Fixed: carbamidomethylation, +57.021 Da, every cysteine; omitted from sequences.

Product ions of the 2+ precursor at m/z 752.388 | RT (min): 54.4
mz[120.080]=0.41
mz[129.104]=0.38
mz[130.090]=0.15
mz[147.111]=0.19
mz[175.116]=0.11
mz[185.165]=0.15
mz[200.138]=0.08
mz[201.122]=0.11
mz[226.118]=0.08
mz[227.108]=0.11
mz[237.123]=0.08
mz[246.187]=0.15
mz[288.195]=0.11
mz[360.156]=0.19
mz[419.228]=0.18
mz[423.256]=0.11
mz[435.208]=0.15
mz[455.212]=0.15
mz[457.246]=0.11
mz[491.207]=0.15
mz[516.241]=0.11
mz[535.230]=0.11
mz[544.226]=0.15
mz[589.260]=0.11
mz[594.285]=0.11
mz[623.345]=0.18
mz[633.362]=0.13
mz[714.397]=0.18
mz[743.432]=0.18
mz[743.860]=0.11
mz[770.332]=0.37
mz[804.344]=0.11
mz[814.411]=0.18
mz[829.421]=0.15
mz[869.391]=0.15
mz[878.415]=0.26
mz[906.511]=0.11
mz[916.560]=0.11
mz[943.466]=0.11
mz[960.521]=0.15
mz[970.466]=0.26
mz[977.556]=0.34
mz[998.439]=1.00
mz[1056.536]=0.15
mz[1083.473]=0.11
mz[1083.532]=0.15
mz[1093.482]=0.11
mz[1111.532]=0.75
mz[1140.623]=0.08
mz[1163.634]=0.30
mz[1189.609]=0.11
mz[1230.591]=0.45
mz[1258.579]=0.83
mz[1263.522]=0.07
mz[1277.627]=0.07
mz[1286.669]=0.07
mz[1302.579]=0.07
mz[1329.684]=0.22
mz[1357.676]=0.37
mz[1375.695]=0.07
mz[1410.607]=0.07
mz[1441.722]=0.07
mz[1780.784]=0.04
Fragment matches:
* 147.111 = y1
* 960.521 = y8
* 623.345 = y10^2
* 544.226 = b4
* 770.332 = b6
* 869.391 = b7
* 435.208 = b7^2
* 998.439 = b8
* 1111.532 = b9
* 1258.579 = b10
* 1357.676 = b11
* 491.207 = b8-17^2
* 516.241 = a4
* 1083.532 = a9
* 1230.591 = a10
* 743.860 = parent-17^2
* 455.212 = int. PEVE
* 120.080 = F immonium
Peptide: [+42.0106]-SEERPEVELFVK
ID confidence: confident
Molecular formula: C67H106N16O23; Calculated mass: 1502.7617 Da; Matched intensity: 49%; Bond coverage: 8 of 11; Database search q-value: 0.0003; Order not shown by the fragments: S1-E2, E3-R4, P5-E6

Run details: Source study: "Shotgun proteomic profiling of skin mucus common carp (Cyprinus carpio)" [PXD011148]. The sample analysed here came from Cyprinus carpio. Mucus solubilized in urea/thiourea/CHAPS lysis buffer, sonicated; 1D SDS-PAGE, silver staining, in-gel trypsin digestion; nano-LC on a 25 cm PepMap C18 column, TripleTOF 5600+ with IDA library runs and SWATH quantification. Experimental condition: material: skin mucus; treatment: Ichthyophthirius multifiliis exposure by cohabitation; time: 1 day post-exposure; group: exposed 1 day. Proteolysis was carried out with trypsin. Spectrometer: TripleTOF 5600.